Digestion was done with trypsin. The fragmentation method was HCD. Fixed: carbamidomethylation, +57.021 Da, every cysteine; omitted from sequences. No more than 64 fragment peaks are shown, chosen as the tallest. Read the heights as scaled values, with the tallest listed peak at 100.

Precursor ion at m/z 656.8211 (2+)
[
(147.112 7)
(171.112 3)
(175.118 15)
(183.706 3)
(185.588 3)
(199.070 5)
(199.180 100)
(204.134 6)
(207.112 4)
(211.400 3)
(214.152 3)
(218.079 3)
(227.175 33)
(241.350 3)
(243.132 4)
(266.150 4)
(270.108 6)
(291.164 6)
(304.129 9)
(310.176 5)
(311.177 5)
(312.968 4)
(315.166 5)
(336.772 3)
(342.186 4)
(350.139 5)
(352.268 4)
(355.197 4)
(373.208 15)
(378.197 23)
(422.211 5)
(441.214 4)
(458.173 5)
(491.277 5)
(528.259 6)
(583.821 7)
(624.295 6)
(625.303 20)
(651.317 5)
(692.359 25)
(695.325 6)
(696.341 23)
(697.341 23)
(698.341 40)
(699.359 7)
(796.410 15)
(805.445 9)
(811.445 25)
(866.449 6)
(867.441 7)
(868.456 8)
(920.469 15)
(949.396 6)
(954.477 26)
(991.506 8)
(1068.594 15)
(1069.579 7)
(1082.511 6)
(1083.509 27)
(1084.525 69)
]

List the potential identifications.
GTYADLSNISSGK (confidence 0.99)

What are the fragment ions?
692.36 y7, 378.20 y4, 920.47 y9, 304.13 b3-H2O, 805.45 y8, 991.51 y10, 147.11 y1, 204.13 y2, 291.16 y3, 491.28 y5